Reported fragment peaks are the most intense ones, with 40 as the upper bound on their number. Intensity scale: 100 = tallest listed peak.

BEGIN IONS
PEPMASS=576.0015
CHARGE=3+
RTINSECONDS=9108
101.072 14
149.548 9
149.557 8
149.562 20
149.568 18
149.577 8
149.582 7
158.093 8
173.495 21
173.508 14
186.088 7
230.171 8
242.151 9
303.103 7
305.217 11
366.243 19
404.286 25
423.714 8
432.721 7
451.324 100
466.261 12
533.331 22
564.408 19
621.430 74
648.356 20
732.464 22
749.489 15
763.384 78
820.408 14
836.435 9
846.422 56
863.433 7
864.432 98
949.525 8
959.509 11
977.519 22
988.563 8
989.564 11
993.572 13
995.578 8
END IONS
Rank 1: [TMTpro]-VEDDTLQGLK[TMTpro] (confidence 99%)
PTMs: a TMTpro tag on the N-terminus and a TMTpro tag on K10
Share of listed intensity explained: 74%
Bond coverage: 9 of 9
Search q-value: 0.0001
Protein: Very long-chain specific acyl-CoA dehydrogenase, mitochondrial (Acadvl, P50544)
Neutral mass: 1724.983 Da
Order taken from the database: none
Fragment matches: 101.072: immonium Q, 158.093: internal QG-CO, 186.088: internal QG, 242.151: internal LQ, 305.217: whole tag, 404.286: b1+, 451.324: y1+, 533.331: b2+, 564.408: y2+, 621.430: y3+, 648.356: b3+, 732.464: y4-NH3+, 749.489: y4+, 763.384: b4+, 836.435: a5+, 846.422: b5-H2O+, 864.432: b5+, 949.525: a6+, 959.509: b6-H2O+, 977.519: b6+

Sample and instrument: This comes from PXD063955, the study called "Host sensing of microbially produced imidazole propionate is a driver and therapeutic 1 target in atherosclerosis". Sample: Mus musculus. The digestion used trypsin. The peptide ions were fragmented by HCD; the mass spectrometer was Orbitrap Fusion.